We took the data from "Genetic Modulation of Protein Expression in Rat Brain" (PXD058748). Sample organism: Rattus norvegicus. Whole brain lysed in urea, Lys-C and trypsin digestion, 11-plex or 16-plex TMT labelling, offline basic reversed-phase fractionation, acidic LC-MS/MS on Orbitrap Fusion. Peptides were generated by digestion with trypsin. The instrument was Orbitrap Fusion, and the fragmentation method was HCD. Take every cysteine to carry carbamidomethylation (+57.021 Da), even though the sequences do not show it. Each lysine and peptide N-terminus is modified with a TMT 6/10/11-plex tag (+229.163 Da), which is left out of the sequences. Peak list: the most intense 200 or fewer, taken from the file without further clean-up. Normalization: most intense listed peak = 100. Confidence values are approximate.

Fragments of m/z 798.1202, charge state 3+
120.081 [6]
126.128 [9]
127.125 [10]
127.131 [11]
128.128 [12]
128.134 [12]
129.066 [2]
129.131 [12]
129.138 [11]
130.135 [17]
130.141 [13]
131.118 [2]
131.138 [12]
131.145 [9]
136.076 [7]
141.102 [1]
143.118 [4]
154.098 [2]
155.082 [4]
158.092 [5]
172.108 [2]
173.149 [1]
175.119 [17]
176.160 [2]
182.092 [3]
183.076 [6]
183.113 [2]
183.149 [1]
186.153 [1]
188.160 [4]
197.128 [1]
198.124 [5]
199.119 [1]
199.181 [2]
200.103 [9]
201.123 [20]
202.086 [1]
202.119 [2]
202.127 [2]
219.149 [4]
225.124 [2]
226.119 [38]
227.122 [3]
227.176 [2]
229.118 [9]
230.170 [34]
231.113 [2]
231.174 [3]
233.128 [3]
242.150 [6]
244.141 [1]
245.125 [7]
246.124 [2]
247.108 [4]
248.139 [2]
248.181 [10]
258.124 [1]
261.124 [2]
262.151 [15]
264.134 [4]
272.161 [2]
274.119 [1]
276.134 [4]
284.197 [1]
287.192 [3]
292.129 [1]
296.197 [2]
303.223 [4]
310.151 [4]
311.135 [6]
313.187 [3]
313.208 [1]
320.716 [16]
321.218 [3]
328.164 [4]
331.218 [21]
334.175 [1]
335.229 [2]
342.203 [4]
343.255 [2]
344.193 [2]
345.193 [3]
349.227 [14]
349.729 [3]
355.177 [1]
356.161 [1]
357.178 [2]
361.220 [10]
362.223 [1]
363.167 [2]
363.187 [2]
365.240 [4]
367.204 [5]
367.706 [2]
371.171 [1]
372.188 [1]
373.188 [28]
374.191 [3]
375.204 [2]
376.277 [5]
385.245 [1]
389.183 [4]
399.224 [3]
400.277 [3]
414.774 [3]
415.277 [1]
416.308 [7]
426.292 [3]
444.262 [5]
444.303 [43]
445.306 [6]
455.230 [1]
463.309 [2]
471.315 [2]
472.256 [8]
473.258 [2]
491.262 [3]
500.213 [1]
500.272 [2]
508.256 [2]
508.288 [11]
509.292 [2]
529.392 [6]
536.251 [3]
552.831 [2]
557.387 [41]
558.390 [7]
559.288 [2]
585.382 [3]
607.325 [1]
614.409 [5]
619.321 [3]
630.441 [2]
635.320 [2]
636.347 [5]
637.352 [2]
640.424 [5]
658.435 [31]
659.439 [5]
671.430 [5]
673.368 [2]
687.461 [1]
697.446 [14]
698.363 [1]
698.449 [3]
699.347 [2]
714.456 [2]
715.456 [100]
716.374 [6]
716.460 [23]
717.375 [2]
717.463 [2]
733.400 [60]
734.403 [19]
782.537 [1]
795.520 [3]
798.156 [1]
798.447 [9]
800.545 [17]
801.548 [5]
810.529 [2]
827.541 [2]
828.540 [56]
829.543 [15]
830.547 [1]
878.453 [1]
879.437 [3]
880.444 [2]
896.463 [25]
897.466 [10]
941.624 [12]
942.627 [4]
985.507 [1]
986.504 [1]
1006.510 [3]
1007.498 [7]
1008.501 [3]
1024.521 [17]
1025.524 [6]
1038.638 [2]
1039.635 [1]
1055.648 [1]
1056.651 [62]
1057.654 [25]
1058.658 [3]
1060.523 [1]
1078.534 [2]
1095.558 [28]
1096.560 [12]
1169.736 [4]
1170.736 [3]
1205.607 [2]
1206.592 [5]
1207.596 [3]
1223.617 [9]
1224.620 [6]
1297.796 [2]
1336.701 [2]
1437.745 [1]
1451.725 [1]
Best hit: TLLTGLLDLQAQYPQFVSR
Estimated confidence: secure
Monoisotopic mass: 2391.3365 Da
Precursor mass error: +1.0 ppm
Explained intensity: 85%
Backbone bonds with an ion: 18 of 18
From protein: 4-aminobutyrate aminotransferase, mitochondrial (Abat, P50554)
Marked peaks: imm(F) at 120.081, tag reporter at 126.128, tag reporter at 127.125, tag reporter at 127.131, tag reporter at 128.128, tag reporter at 128.134, tag reporter at 129.131, tag reporter at 129.138, tag reporter at 130.135, tag reporter at 130.141, tag reporter at 131.138, tag reporter at 131.145, imm(Y) at 136.076, y1-NH3 at 158.092, y3-H2O^2 at 172.108, y1 at 175.119, internal-PQ-CO at 198.124, internal-LL-CO at 199.181, internal-QA at 200.103, internal-LD-CO at 201.123, internal-LD-CO iso1 at 202.127, internal-PQ at 226.119, internal-PQ iso1 at 227.122, internal-LL at 227.176, internal-LD at 229.118, cleaved tag at 230.170, cleaved tag iso1 at 231.174, internal-YP-CO at 233.128, internal-LQ at 242.150, y2-H2O at 244.141, y2-NH3 at 245.125, internal-QF-CO at 248.139, internal-YP at 261.124, y2 at 262.151, internal-QY-CO at 264.134, internal-LTG at 272.161, internal-QF at 276.134, internal-GLL at 284.197, internal-QY at 292.129, a1 at 303.223, internal-LQA at 313.187, internal-QAQ at 328.164, b1 at 331.218, internal-FVS at 334.175, internal-LLD at 342.203, y3-NH3 at 344.193, internal-DLQ at 357.178, y3 at 361.220, y3 iso1 at 362.223, internal-AQY at 363.167, y6^2 at 367.204, y6^2 iso1 at 367.706, internal-PQF at 373.188, internal-PQF iso1 at 374.191, internal-QFV at 375.204, internal-LLTG at 385.245, internal-QYP at 389.183, internal-GLLD at 399.224, a2 at 416.308, b2-H2O at 426.292, b2 at 444.303, b2 iso1 at 445.306, internal-PQFV at 472.256, internal-PQFV iso1 at 473.258, y4-NH3 at 491.262, y4 at 508.288, y4 iso1 at 509.292, a3 at 529.392, internal-YPQF at 536.251, b3 at 557.387, b3 iso1 at 558.390, internal-PQFVS at 559.288, y5-NH3 at 619.321, a4 at 630.441, y5 at 636.347, y5 iso1 at 637.352, b4-H2O at 640.424, b4 at 658.435, b4 iso1 at 659.439, a5 at 687.461, b5-H2O at 697.446, b5-H2O iso1 at 698.449, b5 at 715.456, y6-NH3 at 716.374, b5 iso1 at 716.460, y6-NH3 iso1 at 717.375, b5 iso2 at 717.463, y6 at 733.400, y6 iso1 at 734.403, a6 at 800.545, a6 iso1 at 801.548, b6-H2O at 810.529, b6 at 828.540, b6 iso1 at 829.543, b6 iso2 at 830.547, y7-H2O at 878.453, y7-NH3 at 879.437, y7-NH3 iso1 at 880.444, y7 at 896.463, y7 iso1 at 897.466, b7 at 941.624, b7 iso1 at 942.627, y8-H2O at 1006.510, y8-NH3 at 1007.498, y8-NH3 iso1 at 1008.501, y8 at 1024.521, y8 iso1 at 1025.524, b8-H2O at 1038.638, b8-H2O iso1 at 1039.635, b8 at 1056.651, b8 iso1 at 1057.654, b8 iso2 at 1058.658, y9-NH3 at 1078.534, y9 at 1095.558, y9 iso1 at 1096.560, b9 at 1169.736, b9 iso1 at 1170.736, y10-H2O at 1205.607, y10-NH3 at 1206.592, y10-NH3 iso1 at 1207.596, y10 at 1223.617, y10 iso1 at 1224.620, b10 at 1297.796, y11 at 1336.701, y12 at 1451.725